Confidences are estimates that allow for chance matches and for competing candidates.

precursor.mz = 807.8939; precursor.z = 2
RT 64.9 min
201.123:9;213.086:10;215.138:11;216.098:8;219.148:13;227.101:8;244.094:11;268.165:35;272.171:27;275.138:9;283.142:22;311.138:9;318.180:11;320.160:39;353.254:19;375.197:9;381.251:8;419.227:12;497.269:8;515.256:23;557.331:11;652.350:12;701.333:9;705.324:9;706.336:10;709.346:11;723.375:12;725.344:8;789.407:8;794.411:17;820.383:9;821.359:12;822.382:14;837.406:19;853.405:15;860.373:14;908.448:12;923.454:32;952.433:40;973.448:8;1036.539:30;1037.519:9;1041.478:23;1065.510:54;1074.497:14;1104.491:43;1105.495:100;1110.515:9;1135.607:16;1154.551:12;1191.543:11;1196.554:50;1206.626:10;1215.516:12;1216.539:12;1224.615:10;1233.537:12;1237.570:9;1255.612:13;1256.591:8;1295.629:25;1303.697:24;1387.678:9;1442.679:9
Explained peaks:
709.346: y6
837.406: y7 +Q
952.433: y8 +D
1065.510: y9 +L
1196.554: y10 +M
1295.629: y11 +V
1442.679: y12 +F
320.160: b3 +TAF
419.227: b4 +V
820.383: y7-NH3
1074.497: b10-NH3
318.180: int. AFV
Top hit: TAFVMLDQANDYVK
Confidence: almost certain
Not ruled out: n/a
Molecular formula: C72H111N17O23S
Mass error: -1.7 ppm
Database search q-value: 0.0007
Neutral mass: 1613.773 Da
Order not shown by the fragments: T1-A2, A9-K14

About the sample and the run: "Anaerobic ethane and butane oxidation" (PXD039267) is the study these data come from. The sample: organism: enrichment culture dominated by Candidatus Alkanivorans nitratireducens; material: enrichment culture cells; treatment: butane and nitrate; time: Phase 2 (nitrite reduction after nitrate depletion); setting: anaerobic bioreactor. Cleaved with trypsin. The peptide ions were fragmented by HCD; the mass spectrometer was Q Exactive.